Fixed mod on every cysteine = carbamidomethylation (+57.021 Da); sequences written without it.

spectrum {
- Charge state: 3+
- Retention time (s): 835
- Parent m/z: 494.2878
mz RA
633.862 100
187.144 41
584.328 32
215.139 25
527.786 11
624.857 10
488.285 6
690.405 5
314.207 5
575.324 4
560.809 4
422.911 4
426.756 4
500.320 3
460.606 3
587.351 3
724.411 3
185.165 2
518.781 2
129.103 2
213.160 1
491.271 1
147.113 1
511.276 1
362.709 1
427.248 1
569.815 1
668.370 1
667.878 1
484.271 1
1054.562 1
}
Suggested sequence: TLVLSDKHSPQKK (confidence 0.99)
Modified residues: none
Chemical formula: C65H113N19O20
Order not shown by the fragments: P10-K12
Ion assignments: 129.103 y1-H2O, 147.113 y1, 185.165 int. LV-CO, 187.144 a2, 213.160 int. LV, 215.139 b2, 314.207 b3, 362.709 y6++, 422.911 y11+++, 426.756 y7++, 460.606 y12+++, 484.271 y8++, 488.285 p-H2O+++, 491.271 b9++, 500.320 y4, 518.781 y9-H2O++, 527.786 y9++, 575.324 y10-H2O++, 584.328 y10++, 587.351 y5, 624.857 y11-H2O++, 633.862 y11++, 667.878 b12++, 690.405 y12++, 724.411 y6, 1054.562 y9

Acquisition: The sample: run type: standard. Fragmentation used: HCD. These are synthetic peptides, not a digest.